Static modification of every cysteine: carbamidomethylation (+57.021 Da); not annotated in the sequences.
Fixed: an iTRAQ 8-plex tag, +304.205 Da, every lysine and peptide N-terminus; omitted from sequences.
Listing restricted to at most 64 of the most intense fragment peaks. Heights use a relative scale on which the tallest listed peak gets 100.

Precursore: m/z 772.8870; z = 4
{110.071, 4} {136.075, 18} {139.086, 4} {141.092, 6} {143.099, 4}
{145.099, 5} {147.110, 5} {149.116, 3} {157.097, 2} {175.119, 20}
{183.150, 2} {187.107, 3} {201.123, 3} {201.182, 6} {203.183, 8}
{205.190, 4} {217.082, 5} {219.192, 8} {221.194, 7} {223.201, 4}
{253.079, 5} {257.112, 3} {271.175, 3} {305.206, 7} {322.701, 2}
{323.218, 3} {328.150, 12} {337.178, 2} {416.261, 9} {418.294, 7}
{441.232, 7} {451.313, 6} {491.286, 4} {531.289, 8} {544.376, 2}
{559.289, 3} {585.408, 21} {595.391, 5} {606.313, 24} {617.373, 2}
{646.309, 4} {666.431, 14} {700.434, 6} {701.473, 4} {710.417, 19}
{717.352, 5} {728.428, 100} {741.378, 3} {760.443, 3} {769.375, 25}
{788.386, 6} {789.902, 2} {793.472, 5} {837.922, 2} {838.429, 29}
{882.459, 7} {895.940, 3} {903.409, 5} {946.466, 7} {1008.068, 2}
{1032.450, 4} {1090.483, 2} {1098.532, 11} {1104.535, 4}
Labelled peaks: 175.119: y1+; 416.261: y4+; 531.289: y5+; 646.309: y6+; 717.352: y7+; 788.386: y8+; 903.409: y9+; 1032.450: y10+; 789.902: y12++; 838.429: y13++; 559.289: y13+++; 895.940: y14++; 946.466: y15++; 491.286: b1+; 606.313: b2+; 769.375: b3+; 882.459: b4+; 1098.532: b6+; 741.378: a3+; 136.075: Imm-Y
Suggested sequence: WDYITDVTDPNKEDAAN(deam)DAAVR [99%]
Formula: C120[13C]14H206N34[15N]2O47
Mass error: -1.9 ppm
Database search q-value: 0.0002
Protein: Angiotensin-converting enzyme (C7M84_002895, A0A3R7PPB7)
Species: Penaeus vannamei
Measured neutral mass: 3087.519 Da

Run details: The sample comes from Penaeus vannamei. Conditions of this sample: material: hepatopancreas; treatment: white spot syndrome virus infection; time: 12 h post infection. Proteins were subjected to digestion with trypsin. The experiment used Q Exactive HF as its mass spectrometer.